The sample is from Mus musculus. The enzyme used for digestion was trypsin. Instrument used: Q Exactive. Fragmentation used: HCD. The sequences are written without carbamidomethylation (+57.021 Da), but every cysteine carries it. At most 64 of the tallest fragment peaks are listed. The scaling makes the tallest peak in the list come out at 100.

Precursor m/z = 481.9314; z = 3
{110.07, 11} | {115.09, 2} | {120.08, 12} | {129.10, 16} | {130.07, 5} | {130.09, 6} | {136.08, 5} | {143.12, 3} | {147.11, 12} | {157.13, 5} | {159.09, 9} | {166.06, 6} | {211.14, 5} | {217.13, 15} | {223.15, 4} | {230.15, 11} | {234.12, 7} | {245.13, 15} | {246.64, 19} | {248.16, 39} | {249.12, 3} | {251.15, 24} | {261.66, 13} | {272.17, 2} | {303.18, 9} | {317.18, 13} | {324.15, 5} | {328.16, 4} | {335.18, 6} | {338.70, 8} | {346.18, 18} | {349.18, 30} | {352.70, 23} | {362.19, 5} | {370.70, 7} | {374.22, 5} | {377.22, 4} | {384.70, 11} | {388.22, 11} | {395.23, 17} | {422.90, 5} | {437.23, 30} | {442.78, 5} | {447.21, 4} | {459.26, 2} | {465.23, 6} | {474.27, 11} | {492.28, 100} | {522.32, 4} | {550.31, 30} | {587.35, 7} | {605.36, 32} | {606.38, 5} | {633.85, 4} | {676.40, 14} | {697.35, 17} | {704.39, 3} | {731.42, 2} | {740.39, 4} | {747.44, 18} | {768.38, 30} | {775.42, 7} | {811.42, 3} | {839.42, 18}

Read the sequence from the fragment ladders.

Precursor neutral mass is 1442.772 Da (m/z 481.9314, charge state 3+).

Starting from water plus a proton (19.018), the y series reads from the C-terminus:
y1 147.11: +128.09 = K
y2 248.16: +101.05 = T
y3 395.23: +147.07 = F
y4 492.28: +97.05 = P
y5 605.36: +113.08 = L/I
y6 676.40: +71.04 = A
y7 747.44: +71.04 = A
Remaining mass between the last y ion and MH+: 696.34 = a gap, left open

b ions: N-terminus first, starting mass one proton (1.007):
b2 251.15: +250.14 = a gap that may be H + L/I (this step gives no order)
b3 437.23: +186.08 = W
b4 550.31: +113.08 = L/I
b5 697.35: +147.04 = M(+15.99)
b6 768.38: +71.03 = A
b7 839.42: +71.04 = A

Result: [250.14]WLM(ox)AALPFTK, incomplete where a mass is shown. Leu and Ile weigh the same, so both are written L.

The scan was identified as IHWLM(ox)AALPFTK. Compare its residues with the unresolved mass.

250.14 Da is IH, whose residues add up to 250.143.
The whole peptide comes to 1442.774 Da, against 1442.772 measured.

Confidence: 99%
Explained peaks:
- H immonium, 110.07
- F immonium, 120.08
- y1-H2O+, 129.10
- y1-NH3+, 130.09
- y1+, 147.11
- W immonium, 159.09
- internal-LP, 211.14
- internal-PF-CO, 217.13
- a2+, 223.15
- y2-H2O+, 230.15
- internal-PF, 245.13
- y4++, 246.64
- y2+, 248.16
- internal-FT, 249.12
- b2+, 251.15
- y5++, 303.18
- internal-HW, 324.15
- internal-PFT-H2O, 328.16
- internal-PFT, 346.18
- b5++, 349.18
- y3-H2O+, 377.22
- b6++, 384.70
- y3+, 395.23
- b3+, 437.23
- internal-WLM(ox), 447.21
- internal-LPFT, 459.26
- y4-H2O+, 474.27
- y4+, 492.28
- a4+, 522.32
- b4+, 550.31
- y5-H2O+, 587.35
- y5+, 605.36
- y6+, 676.40
- b5+, 697.35
- b6-CH4SO+, 704.39
- a6+, 740.39
- y7+, 747.44
- b6+, 768.38
- b7-CH4SO+, 775.42
- a7+, 811.42
- b7+, 839.42